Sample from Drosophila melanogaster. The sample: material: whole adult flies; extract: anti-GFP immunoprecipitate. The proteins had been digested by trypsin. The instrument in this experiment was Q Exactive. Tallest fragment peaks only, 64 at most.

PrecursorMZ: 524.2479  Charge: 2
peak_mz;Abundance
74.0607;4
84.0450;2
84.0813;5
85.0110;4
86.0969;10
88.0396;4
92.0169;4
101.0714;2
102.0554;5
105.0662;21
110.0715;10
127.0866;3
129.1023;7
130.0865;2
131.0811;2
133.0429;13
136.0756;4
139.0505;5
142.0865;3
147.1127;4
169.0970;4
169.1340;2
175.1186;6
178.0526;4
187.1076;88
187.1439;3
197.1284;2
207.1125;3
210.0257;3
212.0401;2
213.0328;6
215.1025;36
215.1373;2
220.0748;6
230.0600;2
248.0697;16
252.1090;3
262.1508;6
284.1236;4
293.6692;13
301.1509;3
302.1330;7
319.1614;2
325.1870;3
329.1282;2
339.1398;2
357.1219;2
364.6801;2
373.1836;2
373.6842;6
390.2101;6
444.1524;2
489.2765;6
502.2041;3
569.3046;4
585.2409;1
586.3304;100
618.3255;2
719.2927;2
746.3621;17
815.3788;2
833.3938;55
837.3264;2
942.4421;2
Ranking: {"DVSC[+57.0215]PVQSR": "99%"}
Modifications: carbamidomethylation on C4
Theoretical neutral mass: 1046.4815 Da
Precursor error: -0.2 ppm
Matched intensity: 74%
Protein: Splicing factor SRp54 (Srp54, O61646)
Position in protein: 45-53
Protein's organism: Drosophila melanogaster
Measured neutral mass: 1046.481 Da
Residues whose order the peaks leave open: D1-V2
Identified fragments: 586.3304 -> y(5)+ | 187.1076 -> a(2)+ | 833.3938 -> y(7)+ | 215.1025 -> b(2)+ | 746.3621 -> y(6)+ | 248.0697 -> SC[+57.0215] internal | 133.0429 -> imm(C(cam)) | 293.6692 -> y(5)++ | 302.1330 -> b(3)+ | 220.0748 -> SC[+57.0215]-CO internal | 373.6842 -> y(6)++ | 390.2101 -> y(3)+ | 175.1186 -> y(1)+ | 489.2765 -> y(4)+ | 262.1508 -> y(2)+ | 284.1236 -> b(3)-H2O+ | 569.3046 -> y(5)-NH3+ | 88.0396 -> a(1)+ | 325.1870 -> PVQ internal | 815.3788 -> y(7)-H2O+ | 364.6801 -> y(6)-H2O++ | 230.0600 -> SC[+57.0215]-H2O internal | 84.0450 -> imm(Q-NH3) | 169.1340 -> PV-CO internal | 373.1836 -> y(3)-NH3+ | 444.1524 -> b(4)-H2O+ | 197.1284 -> PV internal | 101.0714 -> imm(Q)